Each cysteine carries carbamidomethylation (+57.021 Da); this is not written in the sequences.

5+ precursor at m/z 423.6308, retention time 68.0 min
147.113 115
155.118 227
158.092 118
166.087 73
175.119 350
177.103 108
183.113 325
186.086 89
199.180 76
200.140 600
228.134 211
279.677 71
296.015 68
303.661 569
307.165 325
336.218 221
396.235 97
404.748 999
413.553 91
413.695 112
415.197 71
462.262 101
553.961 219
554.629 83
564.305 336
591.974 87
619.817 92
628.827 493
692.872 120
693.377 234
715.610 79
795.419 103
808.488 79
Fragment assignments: y1-NH3 at 158.09; y1 at 175.12; int(NA) at 186.09; a2 at 200.14; b2 at 228.13; y4²⁺ at 279.68; y5²⁺ at 336.22; y6-NH3²⁺ at 396.24; y6²⁺ at 404.75; y7²⁺ at 462.26; y14³⁺ at 553.96; y9²⁺ at 564.31; y15³⁺ at 591.97; y10-H2O²⁺ at 619.82; y10²⁺ at 628.83; y11²⁺ at 692.87; y6 at 808.49
Leading candidate: NLLNAGFKEGFDHINLRR
ID confidence: 99%
Close rivals: none in contention
PTMs: none
Calculated mass: 2113.1181 Da
Precursor mass error: -0.2 ppm
Matched intensity: 62%
Cleavages seen: 11 of 17
Residues whose order the peaks leave open: N1-L2, A5-F7, G10-F11, N15-R17

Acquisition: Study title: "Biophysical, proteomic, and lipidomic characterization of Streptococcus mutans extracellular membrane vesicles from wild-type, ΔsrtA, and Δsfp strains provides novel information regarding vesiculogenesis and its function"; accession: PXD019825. Biological source: Streptococcus mutans serotype C. The peptides result from digestion with trypsin. Instrument = Q Exactive HF.